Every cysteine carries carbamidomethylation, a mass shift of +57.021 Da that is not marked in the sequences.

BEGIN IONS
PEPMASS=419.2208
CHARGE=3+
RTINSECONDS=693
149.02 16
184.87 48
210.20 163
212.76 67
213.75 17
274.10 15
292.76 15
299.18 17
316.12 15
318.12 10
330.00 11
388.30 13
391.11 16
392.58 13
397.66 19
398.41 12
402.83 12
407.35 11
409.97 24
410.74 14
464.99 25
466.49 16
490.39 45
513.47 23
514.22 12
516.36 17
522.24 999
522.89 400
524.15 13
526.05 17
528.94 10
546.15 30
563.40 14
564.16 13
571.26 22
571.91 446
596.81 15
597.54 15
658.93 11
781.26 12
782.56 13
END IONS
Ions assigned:
mz,ion
184.87,a2
212.76,b2
464.99,y8^2
522.24,y9^2
546.15,b5
571.91,y10^2
Potential peptides:
- IVDM[Oxidation]AIAQHNK (very high)
Elemental formula: C53H90N16O17S
Calculated monoisotopic mass: 1254.6391 Da
Error: +1.2 ppm
Backbone bonds with an ion: 4 of 10
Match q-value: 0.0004
Protein match: Lipid II isoglutaminyl synthase (glutamine-hydrolyzing) subunit GatD (gatD, A0A2T5IN61)
Residues: 206-216
Residues the ladder does not order: M4-A5, I6-K11

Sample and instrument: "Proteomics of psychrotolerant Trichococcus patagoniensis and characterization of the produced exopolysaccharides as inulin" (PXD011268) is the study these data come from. Sample origin: Trichococcus patagoniensis. Digestion of the proteins employed trypsin. Fragmentation by CID; spectra measured on LTQ Orbitrap. Fragments were measured at unit resolution, so match them within 0.5 m/z.